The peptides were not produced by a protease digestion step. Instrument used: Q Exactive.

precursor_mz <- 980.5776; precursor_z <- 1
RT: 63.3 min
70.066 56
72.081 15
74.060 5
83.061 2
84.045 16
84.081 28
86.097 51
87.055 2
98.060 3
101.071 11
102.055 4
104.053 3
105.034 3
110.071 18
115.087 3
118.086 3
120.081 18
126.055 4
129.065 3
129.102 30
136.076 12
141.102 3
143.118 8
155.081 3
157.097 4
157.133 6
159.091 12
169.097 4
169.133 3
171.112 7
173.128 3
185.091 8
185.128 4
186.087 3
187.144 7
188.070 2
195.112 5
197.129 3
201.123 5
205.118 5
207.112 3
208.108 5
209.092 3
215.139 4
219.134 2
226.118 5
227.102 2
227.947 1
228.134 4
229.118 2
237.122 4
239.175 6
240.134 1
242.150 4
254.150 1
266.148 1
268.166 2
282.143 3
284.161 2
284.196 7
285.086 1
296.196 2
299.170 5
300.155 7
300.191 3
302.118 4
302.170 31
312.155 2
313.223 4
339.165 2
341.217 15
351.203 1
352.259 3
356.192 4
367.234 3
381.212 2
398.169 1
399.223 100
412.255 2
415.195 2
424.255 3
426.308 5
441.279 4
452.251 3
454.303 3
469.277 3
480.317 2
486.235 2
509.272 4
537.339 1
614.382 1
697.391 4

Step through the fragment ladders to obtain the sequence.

Precursor (1+) at m/z 980.5776: neutral mass 979.570 Da.

Start at 19.018 (water plus a proton) and follow the y series from the C-terminus:
y1 118.086: +99.068 = V
y2 205.118: +87.032 = S
y3 302.170: +97.052 = P
y4 399.223: +97.053 = P
y 697.391: +298.168 = a stretch that the mass alone does not identify
Between the last y ion and the whole peptide (MH+): 283.19 = a stretch that the mass alone does not identify

b ladder, starting at 1.007 for a proton, read from the N-terminus:
b2 171.112: +170.105 = possibly A + V, or G + L/I (order not shown)
b3 284.196: +113.084 = L/I
b4 341.217: +57.021 = G
b5 454.303: +113.086 = L/I

From b 454.303, y 399.223 and the neutral mass: 128.06 = Q

Result: (170.105 Da)LGLQPPSV, incomplete where a mass is shown. L is written for L/I.

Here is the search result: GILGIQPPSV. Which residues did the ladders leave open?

GI accounts for the 170.105 gap (calc. 170.106).
Whole peptide: calculated 979.570 Da, measured 979.570.

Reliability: confident
Peak labels: y1 (118.086) | y2 (205.118) | y3 (302.170) | y4 (399.223) | y7 (697.391) | b2 (171.112) | b3 (284.196) | b4 (341.217) | b5 (454.303) | y3-H2O (284.161) | y4-H2O (381.212) | y5-H2O (509.272) | a2 (143.118) | a4 (313.223) | a5 (426.308) | int(PS-CO) (157.097) | int(PS) (185.091) | int(PP) (195.112) | int(QP) (226.118) | int(IQ) (242.150) | int(PPS) (282.143) | int(GIQ) (299.170) | int(LGIQ) (412.255) | P immonium (70.066) | V immonium (72.081) | Q-NH3 immonium (84.045) | L/I immonium (86.097) | Q immonium (101.071)